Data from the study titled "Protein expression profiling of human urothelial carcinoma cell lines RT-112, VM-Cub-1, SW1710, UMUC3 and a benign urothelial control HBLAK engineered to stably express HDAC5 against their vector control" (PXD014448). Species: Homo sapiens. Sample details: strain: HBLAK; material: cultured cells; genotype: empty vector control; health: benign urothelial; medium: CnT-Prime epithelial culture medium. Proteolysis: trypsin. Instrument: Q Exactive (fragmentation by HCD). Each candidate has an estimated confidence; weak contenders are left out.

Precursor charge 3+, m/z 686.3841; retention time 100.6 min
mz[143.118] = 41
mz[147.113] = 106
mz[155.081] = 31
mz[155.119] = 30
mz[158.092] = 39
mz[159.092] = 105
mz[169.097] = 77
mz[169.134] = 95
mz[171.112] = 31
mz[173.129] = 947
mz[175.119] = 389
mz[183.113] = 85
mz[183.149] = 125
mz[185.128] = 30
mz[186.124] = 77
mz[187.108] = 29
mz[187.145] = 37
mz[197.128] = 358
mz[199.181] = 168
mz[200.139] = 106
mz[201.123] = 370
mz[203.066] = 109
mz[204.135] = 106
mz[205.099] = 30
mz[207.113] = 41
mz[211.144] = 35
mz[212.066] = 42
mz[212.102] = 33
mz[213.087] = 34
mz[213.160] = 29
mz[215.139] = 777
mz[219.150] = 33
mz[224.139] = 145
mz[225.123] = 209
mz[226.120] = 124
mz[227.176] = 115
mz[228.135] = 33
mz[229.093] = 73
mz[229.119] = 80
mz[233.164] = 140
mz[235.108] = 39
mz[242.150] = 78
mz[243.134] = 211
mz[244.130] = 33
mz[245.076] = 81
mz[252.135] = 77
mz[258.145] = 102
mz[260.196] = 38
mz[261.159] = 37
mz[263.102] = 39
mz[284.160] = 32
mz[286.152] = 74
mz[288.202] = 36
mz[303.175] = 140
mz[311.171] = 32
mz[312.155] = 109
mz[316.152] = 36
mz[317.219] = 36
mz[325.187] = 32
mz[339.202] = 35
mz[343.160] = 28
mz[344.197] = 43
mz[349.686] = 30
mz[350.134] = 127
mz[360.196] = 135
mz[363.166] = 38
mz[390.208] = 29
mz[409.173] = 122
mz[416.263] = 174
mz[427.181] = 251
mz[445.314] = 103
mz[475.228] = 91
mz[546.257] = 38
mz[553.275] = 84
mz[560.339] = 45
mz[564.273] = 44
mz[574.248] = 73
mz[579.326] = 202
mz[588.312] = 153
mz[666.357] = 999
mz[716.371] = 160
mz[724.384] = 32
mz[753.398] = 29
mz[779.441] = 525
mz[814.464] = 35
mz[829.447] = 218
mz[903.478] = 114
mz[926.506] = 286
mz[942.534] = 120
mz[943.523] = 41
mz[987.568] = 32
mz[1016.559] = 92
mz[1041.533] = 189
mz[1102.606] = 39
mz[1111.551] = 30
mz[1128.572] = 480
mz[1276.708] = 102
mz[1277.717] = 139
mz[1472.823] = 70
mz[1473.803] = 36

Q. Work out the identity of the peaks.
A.
m/z 147.113: y1
m/z 173.129: a2
m/z 183.113: b2-H2O
m/z 186.124: y2-H2O
m/z 187.108: y2-NH3
m/z 201.123: b2
m/z 204.135: y2
m/z 258.145: b3
m/z 317.219: y3
m/z 339.202: b4-H2O
m/z 445.314: y4
m/z 560.339: y5
m/z 903.478: y8
m/z 1016.559: y9
m/z 1276.708: y11
m/z 1277.717: y11 13C
m/z 1472.823: y13

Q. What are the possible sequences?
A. TVGVNNPVFLLDEVDKLGK
Estimated probability: 99%
Further peaks fit a co-eluting peptide: ELSDFISYLQR [z=2] - y1 175.119, b2 243.134, y2 303.175, y3 416.263, y4 579.326, y5 666.357, y6 779.441, y7 926.506, y8 1041.533, y9 1128.572